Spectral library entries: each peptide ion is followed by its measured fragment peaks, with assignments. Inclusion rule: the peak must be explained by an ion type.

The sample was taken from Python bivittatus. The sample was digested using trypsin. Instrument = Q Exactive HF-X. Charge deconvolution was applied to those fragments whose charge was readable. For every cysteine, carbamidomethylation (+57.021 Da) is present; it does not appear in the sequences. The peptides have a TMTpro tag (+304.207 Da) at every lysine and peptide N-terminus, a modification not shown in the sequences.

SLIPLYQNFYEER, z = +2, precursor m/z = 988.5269
(1358.638,100) y10
(1976.045,89) precursor
(618.415,52) b3
(505.331,50) b2
(392.246,28) b1
(175.119,19) y1
(1471.723,12) y11
(590.420,12) a3
(304.162,12) y2
(1584.807,10) y12
(305.215,10) whole tag
(477.336,9) a2
(136.076,9) imm. Y
(487.320,8) b2-H2O
(1341.615,7) y10-NH3
(828.552,7) b5
(1148.501,6) y8
(985.437,4) y7
(857.378,4) y6
(991.613,4) b6
(120.081,4) imm. F
(1261.582,3) y9
(211.144,3) internal-IP
(502.266,3) internal-PLYQ
Probability correct: 0.99